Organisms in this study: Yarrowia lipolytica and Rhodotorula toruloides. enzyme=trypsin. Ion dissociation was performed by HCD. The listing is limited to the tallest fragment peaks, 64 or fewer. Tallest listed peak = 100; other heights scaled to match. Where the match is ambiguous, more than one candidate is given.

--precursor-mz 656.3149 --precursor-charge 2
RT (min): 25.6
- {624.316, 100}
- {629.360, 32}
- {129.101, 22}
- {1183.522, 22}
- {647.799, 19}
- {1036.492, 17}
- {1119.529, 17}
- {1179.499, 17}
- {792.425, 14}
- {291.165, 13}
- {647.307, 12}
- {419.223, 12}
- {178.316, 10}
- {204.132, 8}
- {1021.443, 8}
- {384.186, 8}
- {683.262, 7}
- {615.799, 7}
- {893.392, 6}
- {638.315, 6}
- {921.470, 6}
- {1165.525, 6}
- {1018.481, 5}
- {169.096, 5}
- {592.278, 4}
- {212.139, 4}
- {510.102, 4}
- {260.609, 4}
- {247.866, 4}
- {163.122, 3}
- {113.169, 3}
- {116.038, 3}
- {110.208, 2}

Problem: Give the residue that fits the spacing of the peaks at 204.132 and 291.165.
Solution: It works out to 87.033, which fits serine (S) (residue mass 87.032).

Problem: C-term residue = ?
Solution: The residue is lysine (K).

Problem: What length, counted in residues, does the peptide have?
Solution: The peptide has 12 residues.

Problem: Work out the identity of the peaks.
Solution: y2 +GK 204.132 | y3 +S 291.165 | y5 +GA 419.223 | y7 +PL 629.360 | y8 +Y 792.425 | y9 +E 921.470 | y10 +D 1036.492 | y11 +M(+15.99) 1183.522 | y11++ 592.278 | b5 683.262 | b7 +PL 893.392 | b11 1165.525 | y1-H2O 129.101 | y10-H2O 1018.481 | y11-CH4SO 1119.529 | b2-CH4SO 212.139 | p-CH4SO++ 624.316 | p-H2O++ 647.307 | p-NH3++ 647.799

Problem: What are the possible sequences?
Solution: KM(+15.99)DEYPLGASGK (near certain, 99%)

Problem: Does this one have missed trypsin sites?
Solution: 1, on the C-terminal side of K1.

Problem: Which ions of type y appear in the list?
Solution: y2, y3, y5, y7, y8, y9, y10 and y11.

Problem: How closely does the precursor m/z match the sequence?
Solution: The computed m/z is 656.3161; the error is therefore -1.8 ppm.

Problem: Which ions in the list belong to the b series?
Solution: b5, b7 and b11.